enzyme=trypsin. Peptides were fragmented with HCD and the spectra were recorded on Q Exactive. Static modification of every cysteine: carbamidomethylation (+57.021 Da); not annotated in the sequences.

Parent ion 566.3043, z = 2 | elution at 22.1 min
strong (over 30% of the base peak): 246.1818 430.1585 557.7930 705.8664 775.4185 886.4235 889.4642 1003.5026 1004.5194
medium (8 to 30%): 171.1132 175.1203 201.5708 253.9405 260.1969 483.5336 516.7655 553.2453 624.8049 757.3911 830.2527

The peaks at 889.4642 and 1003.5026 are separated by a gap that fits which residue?
The gap comes to 114.0384. The residue that fits is asparagine (N), residue mass 114.0429.

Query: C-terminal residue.
Lysine [K].

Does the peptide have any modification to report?
Modifications to report: none.

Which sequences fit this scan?
KNNASLEEVK
Estimated confidence: 99%
Other contenders: nothing close

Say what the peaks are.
{"1003.5026": "y9", "886.4235": "b8", "246.1818": "y2", "889.4642": "y8", "557.7930": "precursor-NH3 2+", "775.4185": "y7", "757.3911": "b7"}

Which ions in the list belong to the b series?
b7 and b8.

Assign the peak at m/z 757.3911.
You are looking at b7 at m/z 757.3911, which corresponds to the first 7 residues (KNNASLE), charge 1+.

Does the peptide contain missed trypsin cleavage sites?
It contains 1, located after K1.

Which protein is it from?
Glycine--tRNA ligase beta subunit (glyS, O67898), residues 91 to 100.